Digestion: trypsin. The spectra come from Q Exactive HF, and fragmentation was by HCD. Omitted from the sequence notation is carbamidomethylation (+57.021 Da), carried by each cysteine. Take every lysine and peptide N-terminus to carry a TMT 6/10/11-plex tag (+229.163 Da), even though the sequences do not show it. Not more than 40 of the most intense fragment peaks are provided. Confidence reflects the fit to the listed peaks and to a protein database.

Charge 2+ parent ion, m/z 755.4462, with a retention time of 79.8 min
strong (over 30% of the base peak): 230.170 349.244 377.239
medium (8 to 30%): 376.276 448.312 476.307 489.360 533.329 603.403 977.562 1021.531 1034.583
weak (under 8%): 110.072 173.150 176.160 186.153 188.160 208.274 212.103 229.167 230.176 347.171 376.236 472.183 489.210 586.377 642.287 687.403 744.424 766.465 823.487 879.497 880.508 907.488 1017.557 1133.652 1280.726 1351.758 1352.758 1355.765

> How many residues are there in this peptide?
10 residues in total.

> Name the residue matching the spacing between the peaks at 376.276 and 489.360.
The spacing comes out at 113.084. That corresponds to leucine or isoleucine (L/I), residue mass 113.084.

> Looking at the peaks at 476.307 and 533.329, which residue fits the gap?
The step is 57.022; glycine (G) has residue mass 57.021 and matches it.

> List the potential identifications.
FVGPGGYNLK (high, 99%)

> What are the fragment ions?
230.17 = tag ion | 377.24 = b1 | 349.24 = a1 | 376.28 = y1 | 1034.58 = y8 | 476.31 = b2 | 533.33 = b3 | 977.56 = y7 | 448.31 = a2 | 489.36 = y2 | 603.40 = y3 | 1021.53 = b8 | 744.42 = b6 | 1133.65 = y9 | 880.51 = y6 | 823.49 = y5 | 766.47 = y4 | 879.50 = a7 | 489.21 = int. PGGYN | 687.40 = b5 | 907.49 = b7 | 1017.56 = y8-NH3 | 586.38 = y3-NH3 | 212.10 = int. GPG

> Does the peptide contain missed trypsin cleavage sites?
No missed sites.